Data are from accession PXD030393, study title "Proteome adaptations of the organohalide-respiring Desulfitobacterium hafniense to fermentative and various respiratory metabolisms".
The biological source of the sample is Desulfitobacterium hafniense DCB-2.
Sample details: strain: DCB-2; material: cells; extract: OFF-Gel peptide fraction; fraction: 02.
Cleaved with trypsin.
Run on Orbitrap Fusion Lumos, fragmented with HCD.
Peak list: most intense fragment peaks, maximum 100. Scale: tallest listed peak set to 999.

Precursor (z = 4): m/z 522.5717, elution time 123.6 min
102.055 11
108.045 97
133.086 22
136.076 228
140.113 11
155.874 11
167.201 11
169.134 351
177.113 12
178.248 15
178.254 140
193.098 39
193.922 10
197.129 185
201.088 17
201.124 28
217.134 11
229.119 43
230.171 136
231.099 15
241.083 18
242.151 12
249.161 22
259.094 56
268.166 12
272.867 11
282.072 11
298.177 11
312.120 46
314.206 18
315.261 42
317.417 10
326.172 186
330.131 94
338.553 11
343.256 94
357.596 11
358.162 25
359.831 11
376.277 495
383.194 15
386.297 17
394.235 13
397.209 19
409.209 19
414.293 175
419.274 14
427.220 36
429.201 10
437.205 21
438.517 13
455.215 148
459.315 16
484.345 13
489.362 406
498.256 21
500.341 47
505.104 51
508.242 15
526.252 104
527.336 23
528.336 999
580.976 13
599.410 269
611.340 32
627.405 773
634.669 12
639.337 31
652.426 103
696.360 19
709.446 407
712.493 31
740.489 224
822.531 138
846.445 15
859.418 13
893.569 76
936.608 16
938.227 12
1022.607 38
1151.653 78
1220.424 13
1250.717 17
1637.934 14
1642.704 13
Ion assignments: y1 (376.277), y2 (489.362), y3 (652.426), y4 (709.446), y5 (822.531), y6 (893.569), y7 (1022.607), y8 (1151.653), y9 (1250.717), b1 (343.256), b2 (414.293), b3 (528.336), b4 (627.405), b5 (740.489), b7 (936.608), a1 (315.261), a2 (386.297), a3 (500.341), a4 (599.410), a5 (712.493), internal PV-CO (169.134), internal PV (197.129), internal EA (201.088), internal VE-CO (201.124), internal VE (229.119), internal EE-CO (231.099), internal EE-H2O (241.083), internal ALG (242.151), internal EE (259.094), internal EEA-H2O (312.120), internal PVE (326.172), internal EEA (330.131), internal VEE (358.162), internal VEEA (429.201), internal PVEE (455.215), internal PVEEA (526.252), internal PVEEAL (639.337), immonium E (102.055), immonium Y (136.076), intact tag (230.171)
Sequences that fit:
1. [TMT6plex]-LANVIPVEEALGYLK[TMT6plex] (firm, 99%)
PTMs: a TMT 6/10/11-plex tag on the N-terminus and a TMT 6/10/11-plex tag on K15; Mass error: +6.4 ppm; Organism: Desulfitobacterium hafniense; Order not shown by the fragments: none